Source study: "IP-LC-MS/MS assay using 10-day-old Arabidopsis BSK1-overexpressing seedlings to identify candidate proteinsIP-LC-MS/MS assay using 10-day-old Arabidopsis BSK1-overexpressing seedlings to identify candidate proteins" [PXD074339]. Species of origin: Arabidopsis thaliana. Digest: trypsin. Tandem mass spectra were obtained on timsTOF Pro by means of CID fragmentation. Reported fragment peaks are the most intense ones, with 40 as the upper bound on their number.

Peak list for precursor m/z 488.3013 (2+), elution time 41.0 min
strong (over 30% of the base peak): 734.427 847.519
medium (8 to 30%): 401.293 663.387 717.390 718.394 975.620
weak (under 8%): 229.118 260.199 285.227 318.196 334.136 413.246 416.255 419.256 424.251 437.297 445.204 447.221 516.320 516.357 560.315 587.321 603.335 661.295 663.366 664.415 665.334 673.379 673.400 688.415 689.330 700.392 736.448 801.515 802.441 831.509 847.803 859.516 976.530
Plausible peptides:
* KLAFDLIR (prob. 0.99)
PTMs: none
Molecular formula: C46H78N12O11
Monoisotopic mass: 974.5913 Da
Error: -3.3 ppm
Intensity explained: 63%
Bond coverage: 6 of 7
Order taken from the database: I7-R8
Fragment matches:
285.227,a3
401.293,y3
424.251,y7++
516.320,y4
663.387,y5
688.415,b6
717.390,y6-NH3
734.427,y6
847.519,y7